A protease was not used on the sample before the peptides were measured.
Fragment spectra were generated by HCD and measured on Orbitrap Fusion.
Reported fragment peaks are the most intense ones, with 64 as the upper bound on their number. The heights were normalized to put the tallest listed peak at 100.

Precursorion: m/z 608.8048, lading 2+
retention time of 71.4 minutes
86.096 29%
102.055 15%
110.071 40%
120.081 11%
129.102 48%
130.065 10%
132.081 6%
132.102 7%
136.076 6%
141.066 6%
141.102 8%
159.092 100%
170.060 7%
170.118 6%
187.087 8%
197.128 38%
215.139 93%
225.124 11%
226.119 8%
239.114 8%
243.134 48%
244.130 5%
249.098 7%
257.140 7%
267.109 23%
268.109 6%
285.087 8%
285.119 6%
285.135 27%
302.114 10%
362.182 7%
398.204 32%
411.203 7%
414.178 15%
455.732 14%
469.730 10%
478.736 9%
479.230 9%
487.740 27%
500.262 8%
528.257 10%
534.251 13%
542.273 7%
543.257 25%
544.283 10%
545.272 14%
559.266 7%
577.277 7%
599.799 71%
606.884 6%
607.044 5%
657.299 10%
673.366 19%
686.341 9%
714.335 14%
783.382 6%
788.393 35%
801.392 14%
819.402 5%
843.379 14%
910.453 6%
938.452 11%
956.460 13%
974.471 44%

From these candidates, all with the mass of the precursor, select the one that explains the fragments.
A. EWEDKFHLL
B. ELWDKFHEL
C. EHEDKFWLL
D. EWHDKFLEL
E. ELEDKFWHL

B
b and y ions matched to peaks: 3 for A, 13 for B, 4 for C, 6 for D and 6 for E.

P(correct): 99%
Peaks accounted for: 86.10 Imm-L/I, 102.06 a(1), 110.07 Imm-H, 120.08 Imm-F, 132.10 y(1), 159.09 Imm-W, 215.14 a(2), 225.12 b(2)-H2O, 239.11 internal HE-CO, 243.13 b(2), 244.13 internal DK, 249.10 internal HE-H2O, 257.14 internal FH-CO, 267.11 internal HE, 285.14 internal FH, 302.11 internal WD, 398.20 y(3), 411.20 b(3)-H2O, 414.18 internal FHE, 469.73 b(7)-H2O++, 478.74 b(7)++, 479.23 y(7)-NH3++, 487.74 y(7)++, 528.26 internal DKFH, 534.25 b(8)-H2O++, 542.27 internal KFHE, 543.26 b(8)++, 544.28 y(8)++, 545.27 y(4), 577.28 internal WDKF, 599.80 prec-H2O++, 673.37 y(5), 788.39 y(6), 801.39 b(6)-H2O, 819.40 b(6), 938.45 b(7)-H2O, 956.46 b(7), 974.47 y(7)